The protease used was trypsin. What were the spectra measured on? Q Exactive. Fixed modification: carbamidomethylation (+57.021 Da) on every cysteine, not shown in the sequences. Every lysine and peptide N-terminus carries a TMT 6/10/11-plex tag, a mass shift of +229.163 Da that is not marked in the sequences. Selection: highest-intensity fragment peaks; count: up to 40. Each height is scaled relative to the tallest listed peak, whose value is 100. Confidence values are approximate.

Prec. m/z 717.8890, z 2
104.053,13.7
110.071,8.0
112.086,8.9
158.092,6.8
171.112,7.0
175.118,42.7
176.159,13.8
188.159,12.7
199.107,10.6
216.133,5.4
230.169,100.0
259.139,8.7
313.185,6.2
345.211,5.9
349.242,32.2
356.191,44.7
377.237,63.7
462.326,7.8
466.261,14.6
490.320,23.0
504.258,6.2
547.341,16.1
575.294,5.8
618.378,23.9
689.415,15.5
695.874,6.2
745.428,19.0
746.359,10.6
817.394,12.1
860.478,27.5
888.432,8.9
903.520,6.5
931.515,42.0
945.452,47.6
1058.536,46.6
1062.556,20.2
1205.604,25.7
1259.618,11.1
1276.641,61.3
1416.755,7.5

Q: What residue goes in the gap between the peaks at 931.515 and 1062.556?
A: Gap 131.041: methionine (M), residue mass 131.040.

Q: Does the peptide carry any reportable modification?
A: None.

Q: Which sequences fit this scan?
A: FLGAAGNAMPTR
Match confidence: secure, 99%
Not ruled out: none close

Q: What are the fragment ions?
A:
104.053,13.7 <immonium M>
110.071,8.0 <?>
112.086,8.9 <immonium R-NH3>
158.092,6.8 <y1-NH3>
171.112,7.0 <LG internal>
175.118,42.7 <y1>
176.159,13.8 <?>
188.159,12.7 <?>
199.107,10.6 <PT internal>
216.133,5.4 <?>
230.169,100.0 <whole tag>
259.139,8.7 <y2-NH3>
313.185,6.2 <LGAA internal>
345.211,5.9 <?>
349.242,32.2 <a1>
356.191,44.7 <y3-NH3>
377.237,63.7 <b1>
462.326,7.8 <a2>
466.261,14.6 <?>
490.320,23.0 <b2>
504.258,6.2 <y4>
547.341,16.1 <b3>
575.294,5.8 <y5>
618.378,23.9 <b4>
689.415,15.5 <b5>
695.874,6.2 <?>
745.428,19.0 <?>
746.359,10.6 <y7>
817.394,12.1 <y8>
860.478,27.5 <b7>
888.432,8.9 <y9>
903.520,6.5 <a8>
931.515,42.0 <b8>
945.452,47.6 <y10>
1058.536,46.6 <y11>
1062.556,20.2 <b9>
1205.604,25.7 <?>
1259.618,11.1 <?>
1276.641,61.3 <?>
1416.755,7.5 <?>

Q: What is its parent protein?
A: Cadherin domain-containing protein (NEMVEDRAFT_v1g207195, A7S5P0), residues 80 to 91 (other genes whose proteins hold it: 1).

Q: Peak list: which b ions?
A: b1, b2, b3, b4, b5, b7, b8 and b9.